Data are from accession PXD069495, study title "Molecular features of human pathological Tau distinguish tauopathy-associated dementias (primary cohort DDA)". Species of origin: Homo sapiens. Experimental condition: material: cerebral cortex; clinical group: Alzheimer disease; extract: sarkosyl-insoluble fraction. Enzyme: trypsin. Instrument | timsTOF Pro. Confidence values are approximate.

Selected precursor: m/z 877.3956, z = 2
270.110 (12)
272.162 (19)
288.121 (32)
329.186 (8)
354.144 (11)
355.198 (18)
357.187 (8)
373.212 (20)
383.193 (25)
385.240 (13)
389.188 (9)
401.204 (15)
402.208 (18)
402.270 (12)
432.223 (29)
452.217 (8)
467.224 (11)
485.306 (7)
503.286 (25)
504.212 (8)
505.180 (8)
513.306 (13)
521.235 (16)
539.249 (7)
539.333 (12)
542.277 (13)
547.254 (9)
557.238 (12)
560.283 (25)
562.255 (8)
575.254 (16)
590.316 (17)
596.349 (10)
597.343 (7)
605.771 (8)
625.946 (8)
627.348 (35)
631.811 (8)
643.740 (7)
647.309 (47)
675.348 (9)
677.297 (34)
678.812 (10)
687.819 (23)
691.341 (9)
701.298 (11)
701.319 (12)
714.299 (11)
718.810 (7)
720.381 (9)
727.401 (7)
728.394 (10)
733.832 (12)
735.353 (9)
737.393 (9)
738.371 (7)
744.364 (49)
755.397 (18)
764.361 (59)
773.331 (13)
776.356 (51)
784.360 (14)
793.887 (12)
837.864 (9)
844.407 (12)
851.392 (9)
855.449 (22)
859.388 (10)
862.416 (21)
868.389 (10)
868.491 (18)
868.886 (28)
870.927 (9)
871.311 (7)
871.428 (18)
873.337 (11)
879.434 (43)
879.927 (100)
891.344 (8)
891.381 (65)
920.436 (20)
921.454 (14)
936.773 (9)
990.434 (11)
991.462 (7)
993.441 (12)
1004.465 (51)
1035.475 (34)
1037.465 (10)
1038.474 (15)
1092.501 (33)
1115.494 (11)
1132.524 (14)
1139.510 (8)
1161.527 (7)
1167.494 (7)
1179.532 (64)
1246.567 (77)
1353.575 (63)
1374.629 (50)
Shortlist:
#1 EGTIC[+71.0371]SGN[+0.9840]GVC[+71.0371]SNELK | 95%
PTMs: propionamide on C5, deamidation on N8 and propionamide on C11
Calculated monoisotopic mass: 1752.7659 Da
Mass error: +6.2 ppm
Share of listed intensity explained: 32%
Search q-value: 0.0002
Protein match: Disintegrin and metalloproteinase domain-containing protein 22 (ADAM22, Q9P0K1)
Residues: 684-699
Organism: Homo sapiens
Neutral mass: 1752.777 Da
Stretches of unproven order: E1-G2, N13-K16
Annotation: b3-H2O 270.110, internal-GTI 272.162, b3 288.121, b4-H2O 383.193, internal-TIC[+71.0371] 389.188, b4 401.204, y8-NH3²⁺ 452.217, y4 503.286, a5 547.254, b5-H2O 557.238, b5 575.254, y5 590.316, y12²⁺ 677.297, b7-H2O 701.298, y13²⁺ 733.832, y6 764.361, y14²⁺ 784.360, parent-H2O²⁺ 868.389, parent-NH3²⁺ 868.886, b9-H2O 873.337, b9 891.344, y8 920.436, b10 990.434, y9 1035.475, y10 1092.501, y11-H2O 1161.527, y11 1179.532, y12 1353.575